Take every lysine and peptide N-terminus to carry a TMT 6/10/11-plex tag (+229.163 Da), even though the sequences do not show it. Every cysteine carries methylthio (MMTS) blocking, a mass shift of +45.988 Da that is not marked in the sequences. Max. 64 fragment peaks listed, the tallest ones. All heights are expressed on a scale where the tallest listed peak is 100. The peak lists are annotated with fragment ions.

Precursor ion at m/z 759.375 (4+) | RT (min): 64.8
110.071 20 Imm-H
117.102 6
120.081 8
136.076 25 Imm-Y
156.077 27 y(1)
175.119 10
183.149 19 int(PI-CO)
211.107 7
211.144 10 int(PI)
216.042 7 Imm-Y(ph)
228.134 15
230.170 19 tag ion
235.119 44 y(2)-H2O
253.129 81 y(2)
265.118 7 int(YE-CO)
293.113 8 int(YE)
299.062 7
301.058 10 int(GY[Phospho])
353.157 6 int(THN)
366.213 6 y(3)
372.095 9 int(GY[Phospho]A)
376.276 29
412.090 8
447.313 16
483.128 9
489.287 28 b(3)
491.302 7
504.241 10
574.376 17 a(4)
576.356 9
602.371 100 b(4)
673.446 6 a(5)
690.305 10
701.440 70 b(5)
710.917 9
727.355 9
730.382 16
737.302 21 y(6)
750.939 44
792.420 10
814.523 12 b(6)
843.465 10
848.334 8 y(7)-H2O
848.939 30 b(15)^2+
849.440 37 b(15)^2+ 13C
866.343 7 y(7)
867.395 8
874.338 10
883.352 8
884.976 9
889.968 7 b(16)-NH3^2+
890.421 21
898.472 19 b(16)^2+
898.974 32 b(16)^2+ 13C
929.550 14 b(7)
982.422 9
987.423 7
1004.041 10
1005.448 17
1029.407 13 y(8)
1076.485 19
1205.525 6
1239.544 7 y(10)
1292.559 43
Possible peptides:
1. TTGIVLDSGDGVTHNVPIYEGY[Phospho]ALPH | 99%
Modified residues: phosphorylation on Y22
Monoisotopic mass: 3033.4688 Da
Bonds covered: 13 of 25
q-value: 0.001
Observed mass: 3033.471 Da
Stretches of unproven order: T1-G3, S8-N15, P17-I18, G21-A23

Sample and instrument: Source species: Mus musculus. Recorded for this sample: strain: C57BL/6J; material: quadriceps muscle; extract: TiO2 phosphopeptide enrichment (acetyl-lysine flow-through); sex: male; mixed groups: young, aged, aged + Corylin, pooled reference. Digest: trypsin. The spectra were recorded on Orbitrap Fusion Lumos.